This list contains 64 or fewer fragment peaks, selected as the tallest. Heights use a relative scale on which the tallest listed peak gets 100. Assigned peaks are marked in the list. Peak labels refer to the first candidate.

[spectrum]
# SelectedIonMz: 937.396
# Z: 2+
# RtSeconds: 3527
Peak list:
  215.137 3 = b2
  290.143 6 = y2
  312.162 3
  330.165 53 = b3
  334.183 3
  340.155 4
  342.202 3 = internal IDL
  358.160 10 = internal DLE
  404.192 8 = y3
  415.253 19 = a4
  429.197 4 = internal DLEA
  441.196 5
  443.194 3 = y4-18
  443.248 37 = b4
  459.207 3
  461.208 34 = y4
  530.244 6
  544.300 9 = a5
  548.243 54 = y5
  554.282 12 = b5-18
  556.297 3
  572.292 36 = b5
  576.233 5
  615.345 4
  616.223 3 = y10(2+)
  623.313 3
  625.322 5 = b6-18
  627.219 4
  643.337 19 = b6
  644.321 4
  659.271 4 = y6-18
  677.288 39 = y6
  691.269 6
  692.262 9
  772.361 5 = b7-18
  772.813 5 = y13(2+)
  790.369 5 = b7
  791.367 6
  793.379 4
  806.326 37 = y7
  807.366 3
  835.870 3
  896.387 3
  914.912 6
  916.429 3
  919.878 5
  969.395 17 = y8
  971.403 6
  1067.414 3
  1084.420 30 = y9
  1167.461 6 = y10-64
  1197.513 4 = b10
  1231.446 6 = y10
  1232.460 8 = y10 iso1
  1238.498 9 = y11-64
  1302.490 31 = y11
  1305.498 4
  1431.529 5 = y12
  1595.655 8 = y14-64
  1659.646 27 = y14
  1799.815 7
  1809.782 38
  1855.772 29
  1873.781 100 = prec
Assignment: TIDLEAM[Oxidation]DYEESGNDR
Confidence in the match: secure, 99%
Runners-up: none in contention
PTMs: oxidation on M7; Monoisotopic mass: 1872.7684 Da; Matched intensity: 78%; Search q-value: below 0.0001; Protein match: Uncharacterized protein C962.01 (SPCC962.01, O14065); Location: 820-835; Organism: Schizosaccharomyces pombe; Neutral mass: 1872.777 Da

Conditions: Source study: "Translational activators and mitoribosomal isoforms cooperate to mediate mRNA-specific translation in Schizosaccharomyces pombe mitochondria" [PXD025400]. The sample was sourced from Schizosaccharomyces pombe 927. Sample conditions: material: mitochondria; extract: anti-cMyc immunoprecipitate. The digestion used trypsin. Measured on timsTOF Pro.